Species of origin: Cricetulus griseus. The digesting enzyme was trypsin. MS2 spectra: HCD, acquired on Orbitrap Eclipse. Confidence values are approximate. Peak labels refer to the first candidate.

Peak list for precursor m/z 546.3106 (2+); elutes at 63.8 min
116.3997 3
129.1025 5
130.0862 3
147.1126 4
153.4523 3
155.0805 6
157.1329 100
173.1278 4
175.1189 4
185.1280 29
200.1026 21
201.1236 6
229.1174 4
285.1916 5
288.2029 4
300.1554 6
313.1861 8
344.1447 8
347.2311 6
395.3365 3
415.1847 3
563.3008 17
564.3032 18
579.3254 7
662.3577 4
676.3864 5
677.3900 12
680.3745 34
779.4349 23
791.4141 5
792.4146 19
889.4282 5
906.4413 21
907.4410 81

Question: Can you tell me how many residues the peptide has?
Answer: 11 residues long.

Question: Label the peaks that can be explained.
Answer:
175.1189: y1 +R
579.3254: y5
680.3745: y6 +T
779.4349: y7 +V
200.1026: b3 +GAA
313.1861: b4 +L
662.3577: y6-H2O
285.1916: a4

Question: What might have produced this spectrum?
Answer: GAALVTAVAYR
Reliability: 99%
Further peaks fit a co-eluting peptide: ALDDISESIK, 2+, precursor 545.78. Ions: y1 147.1126, b2 185.1280, b3 300.1554, y3 347.2311, b4 415.1847, y5 563.3008, y6 676.3864, y7 791.4141, y8 906.4413